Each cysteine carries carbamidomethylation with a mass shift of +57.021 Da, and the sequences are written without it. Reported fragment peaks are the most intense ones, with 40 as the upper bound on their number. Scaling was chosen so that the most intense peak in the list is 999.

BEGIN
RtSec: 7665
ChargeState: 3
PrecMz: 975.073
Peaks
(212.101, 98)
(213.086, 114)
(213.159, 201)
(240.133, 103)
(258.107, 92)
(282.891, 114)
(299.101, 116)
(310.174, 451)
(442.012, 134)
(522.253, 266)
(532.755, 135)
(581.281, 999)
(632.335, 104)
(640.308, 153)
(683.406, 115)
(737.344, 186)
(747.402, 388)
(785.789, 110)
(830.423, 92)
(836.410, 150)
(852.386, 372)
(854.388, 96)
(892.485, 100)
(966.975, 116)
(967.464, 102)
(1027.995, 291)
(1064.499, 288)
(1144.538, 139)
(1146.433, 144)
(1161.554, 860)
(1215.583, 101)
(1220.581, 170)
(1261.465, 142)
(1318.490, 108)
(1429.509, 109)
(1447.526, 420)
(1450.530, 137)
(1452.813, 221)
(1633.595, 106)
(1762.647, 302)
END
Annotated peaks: 212.101 NP internal | 213.086 PD internal | 310.174 y2 | 522.253 y4 | 532.755 y9++ | 581.281 y10++ | 640.308 PPMVTN internal | 737.344 y6 | 836.410 y7 | 1064.499 y9 | 1144.538 y10-NH3 | 1146.433 b9 | 1161.554 y10 | 1261.465 b10 | 1318.490 b11 | 1429.509 b12-H2O | 1447.526 b12 | 1633.595 b13 | 1762.647 b14
Proposed peptide: KPDDWDEEMDGEWEPPMVTNPDYK (prob. 99%)
Modifications: none | Formula: C128H179N29O46S2 | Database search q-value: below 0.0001 | Protein match: Calreticulin (CALR, A0A671VE88) | Residues: 250-273 | Organism: Sparus aurata | Measured neutral mass: 2922.197 Da | Order not fixed by the main ion series: K1-M9, P16-M17, T19-N20, P21-D22, Y23-K24

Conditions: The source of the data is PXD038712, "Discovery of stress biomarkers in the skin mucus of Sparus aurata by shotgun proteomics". Source organism: Sparus aurata. Experimental condition: material: skin mucus; treatment: hypoxia. The proteins underwent trypsin digestion. Acquisition instrument: Q Exactive.